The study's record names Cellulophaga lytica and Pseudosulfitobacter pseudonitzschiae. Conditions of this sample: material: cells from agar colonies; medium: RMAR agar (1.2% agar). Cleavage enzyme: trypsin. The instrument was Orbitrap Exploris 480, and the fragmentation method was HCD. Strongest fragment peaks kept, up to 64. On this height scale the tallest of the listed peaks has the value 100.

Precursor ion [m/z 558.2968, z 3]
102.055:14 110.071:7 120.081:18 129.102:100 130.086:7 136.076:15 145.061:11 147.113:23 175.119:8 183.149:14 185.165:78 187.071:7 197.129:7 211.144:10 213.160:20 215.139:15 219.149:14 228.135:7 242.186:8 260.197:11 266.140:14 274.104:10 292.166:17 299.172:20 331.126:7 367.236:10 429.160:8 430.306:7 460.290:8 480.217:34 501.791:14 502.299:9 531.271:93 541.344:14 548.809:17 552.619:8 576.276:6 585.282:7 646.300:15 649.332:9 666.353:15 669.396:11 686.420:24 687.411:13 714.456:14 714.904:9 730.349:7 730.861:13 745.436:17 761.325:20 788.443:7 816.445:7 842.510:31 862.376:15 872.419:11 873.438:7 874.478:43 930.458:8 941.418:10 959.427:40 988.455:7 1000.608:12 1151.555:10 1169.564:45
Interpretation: VIYKPLPTDDPMQR - firm, 99%
Formula: C75H121N19O22S; Monoisotopic mass: 1671.8654 Da; Precursor mass error: +1.9 ppm; Bond coverage: 9 of 13; Source protein: UDP-glucuronate decarboxylase (Celly_1363, F0RHE8); Residues the ladder does not order: V1-I2, P5-L6, P11-Q13
Annotation:
531.27  y4
185.17  a2
1169.56  y10
959.43  y8
480.22  y8^2
213.16  b2
761.33  y6
292.17  int. YK
862.38  y7
136.08  imm Y
646.30  y5
714.46  b6
183.15  int. PL-CO
266.14  y4^2
730.86  y12^2
941.42  y8-H2O
1151.56  y10-H2O
211.14  int. PL
502.30  int. IYKP
649.33  y11^2
552.62  p-NH3^3
429.16  int. PTDD
175.12  y1
585.28  y10^2
576.28  y10-H2O^2